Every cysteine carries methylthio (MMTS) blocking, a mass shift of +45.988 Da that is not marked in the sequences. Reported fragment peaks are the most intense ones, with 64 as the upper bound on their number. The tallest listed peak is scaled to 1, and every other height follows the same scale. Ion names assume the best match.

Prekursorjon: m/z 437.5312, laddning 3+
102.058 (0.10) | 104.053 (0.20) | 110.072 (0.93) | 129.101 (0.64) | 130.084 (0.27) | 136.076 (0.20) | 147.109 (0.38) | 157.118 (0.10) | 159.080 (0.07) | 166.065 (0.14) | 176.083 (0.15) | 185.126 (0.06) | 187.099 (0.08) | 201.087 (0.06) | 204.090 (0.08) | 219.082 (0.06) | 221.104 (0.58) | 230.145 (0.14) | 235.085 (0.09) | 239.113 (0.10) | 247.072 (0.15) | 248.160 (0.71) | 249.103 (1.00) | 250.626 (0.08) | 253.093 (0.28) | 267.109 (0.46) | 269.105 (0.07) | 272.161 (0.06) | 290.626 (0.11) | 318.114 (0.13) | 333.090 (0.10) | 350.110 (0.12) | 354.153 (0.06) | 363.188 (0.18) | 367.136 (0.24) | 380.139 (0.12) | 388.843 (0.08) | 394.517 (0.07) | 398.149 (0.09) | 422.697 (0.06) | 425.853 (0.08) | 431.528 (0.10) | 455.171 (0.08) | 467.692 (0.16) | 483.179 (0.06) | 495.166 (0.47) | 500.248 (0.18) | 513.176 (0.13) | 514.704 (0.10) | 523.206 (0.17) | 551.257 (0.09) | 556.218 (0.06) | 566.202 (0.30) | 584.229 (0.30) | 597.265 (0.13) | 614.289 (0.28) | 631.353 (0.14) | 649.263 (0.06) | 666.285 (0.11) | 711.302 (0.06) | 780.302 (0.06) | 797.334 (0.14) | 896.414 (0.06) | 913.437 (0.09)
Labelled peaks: y2 +TK 248.16, y3 +D 363.19, y4 +H 500.25, y4++ 250.63, y5 +N 614.29, y8 +DAI 913.44, y10+++ +HM 394.52, b2 +EH 267.11, b3 +M 398.15, b4 +D 513.18, y1-H2O 129.10, y1-NH3 130.08, y5-NH3 597.27, y8-NH3 896.41, b3-H2O 380.14, b4-H2O 495.17, b5-H2O 566.20, b9-H2O++ 523.21, a2 239.11, prec-H2O+++ 431.53, internal HD 253.09, internal HM 269.11, internal MDA 318.11, internal NHD 367.14, internal HMDA 455.17, immonium M 104.05, immonium H 110.07
Peptide: EHMDAINHDTK, probability 0.99
Modified residues: none; Elemental formula: C53H83N17O20S; Monoisotopic mass: 1309.5721 Da; Matched intensity: 55%; Precursor neutral mass: 1309.572 Da; Residues whose order the peaks leave open: A5-I6, T10-K11

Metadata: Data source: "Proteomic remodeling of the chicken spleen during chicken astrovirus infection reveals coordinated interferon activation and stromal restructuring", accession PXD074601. The sample derives from Gallus gallus. Sample details: strain: specific-pathogen-free White Leghorn; material: spleen; time: 4 days post-infection. The digesting enzyme was trypsin. The mass spectrometer used for acquisition was Q Exactive.